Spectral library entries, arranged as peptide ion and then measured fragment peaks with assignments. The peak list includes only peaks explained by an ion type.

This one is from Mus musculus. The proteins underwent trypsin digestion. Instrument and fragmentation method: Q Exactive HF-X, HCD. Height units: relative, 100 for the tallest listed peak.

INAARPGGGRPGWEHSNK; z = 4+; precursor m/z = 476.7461
BEGIN PEAKS
147.113;16 [y1]
200.140;6 [a2]
211.108;8 [b2-NH3]
228.134;9 [b2]
244.129;7 [y2-NH3]
261.155;14 [y2]
348.188;10 [y3]
468.216;6 [y4-NH3]
485.247;9 [y4]
535.940;12 [y15+++]
559.619;43 [y16+++]
597.632;100 [y17+++]
681.321;7 [y13-NH3++]
689.831;10 [y13++]
954.434;5 [y8]
END PEAKS
Confidence in the match: 0.99

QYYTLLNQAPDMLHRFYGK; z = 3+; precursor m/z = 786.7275
BEGIN PEAKS
264.134;31 [a2]
292.129;11 [b2]
469.280;22 [int LLNQ]
539.210;18 [b4-NH3]
632.319;26 [y10++]
667.833;12 [y11++]
668.335;12 [y11++ isotope]
764.404;13 [b6-H2O]
780.730;17 [precursor-H2O+++]
781.053;23 [precursor-NH3+++]
788.886;25 [y13++]
790.408;100 [y6-NH3]
807.430;17 [y6]
845.429;28 [y14++]
901.966;14 [y15++]
952.500;14 [y16++]
1034.024;15 [y17++]
1034.526;21 [y8-NH3]
1051.548;17 [y8]
1263.632;62 [y10]
1334.669;15 [y11]
END PEAKS
Confidence in the match: 0.99

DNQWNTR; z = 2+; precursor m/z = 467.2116
BEGIN PEAKS
74.060;15 [imm(T)]
84.045;36 [imm(Q-NH3)]
87.056;10 [imm(N)]
88.040;65 [a1]
101.071;49 [imm(Q)]
159.091;15 [imm(W)]
175.118;46 [y1]
202.082;14 [a2]
212.066;23 [b2-H2O]
213.049;22 [b2-NH3]
230.076;51 [b2]
276.167;36 [y2]
341.107;19 [b3-NH3]
343.672;40 [y5-H2O++]
358.135;13 [b3]
373.182;26 [y3-NH3]
390.210;100 [y3]
409.702;10 [y6++]
576.288;81 [y4]
687.312;10 [y5-NH3]
704.345;37 [y5]
END PEAKS
Confidence in the match: 0.99

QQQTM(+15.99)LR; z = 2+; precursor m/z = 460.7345
BEGIN PEAKS
84.045;47 [imm(Q-NH3)]
86.097;42 [imm(L/I)]
101.071;45 [a1]
112.087;6 [imm(R-NH3)]
175.119;60 [y1]
239.114;24 [b2-H2O]
240.098;77 [b2-NH3]
257.124;13 [b2]
288.204;36 [y2]
323.669;17 [y5-H2O++]
368.156;14 [b3-NH3]
371.240;18 [y3-CH4SO]
387.699;10 [y6-H2O++]
435.244;24 [y3]
451.730;100 [precursor-H2O++]
472.289;31 [y4-CH4SO]
536.284;44 [y4]
600.346;31 [y5-CH4SO]
647.317;9 [y5-NH3]
664.342;30 [y5]
END PEAKS
Confidence in the match: 0.99

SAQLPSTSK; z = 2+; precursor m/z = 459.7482
BEGIN PEAKS
70.066;93 [imm(P)]
84.045;19 [imm(Q-NH3)]
84.081;46 [imm(K-NH3)]
86.097;87 [imm(L/I)]
101.071;54 [imm(Q)]
129.102;100 [y1-H2O]
130.087;20 [y1-NH3]
131.081;59 [a2]
147.113;61 [y1]
159.076;45 [b2]
260.143;24 [y5++]
287.136;30 [b3]
313.188;21 [int AQL]
335.191;12 [y3]
371.710;23 [y7-H2O++]
400.224;12 [b4]
519.277;72 [y5]
632.364;14 [y6]
END PEAKS
Confidence in the match: 0.95

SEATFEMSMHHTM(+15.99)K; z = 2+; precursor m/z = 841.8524
BEGIN PEAKS
120.081;13 [imm(F)]
129.103;25 [y1-H2O]
173.092;16 [int AT]
189.087;42 [a2]
217.082;100 [b2]
221.129;18 [int TF-CO]
249.123;19 [int TF]
270.108;10 [b3-H2O]
277.117;11 [y2-NH3]
288.118;62 [b3]
294.150;13 [y2]
331.196;14 [y3-CH4SO]
371.156;39 [b4-H2O]
378.166;20 [y3-NH3]
389.167;30 [b4]
395.193;20 [y3]
468.257;20 [y4-CH4SO]
518.228;20 [b5-H2O]
532.255;33 [y4]
565.234;8 [y9-H2O++]
665.282;17 [b6]
669.315;27 [y5]
701.819;16 [y12-CH4SO++]
733.814;27 [y12++]
800.351;14 [y6]
809.850;28 [precursor-CH4SO++]
823.382;27 [y7-CH4SO]
869.384;9 [y7-H2O]
887.387;43 [y7]
954.423;31 [y8-CH4SO]
1000.408;12 [y8-H2O]
1001.409;13 [y8-NH3]
1018.419;32 [y8]
1083.465;30 [y9-CH4SO]
1147.455;47 [y9]
1230.536;26 [y10-CH4SO]
1294.517;34 [y10]
1395.569;11 [y11]
END PEAKS
Confidence in the match: 0.99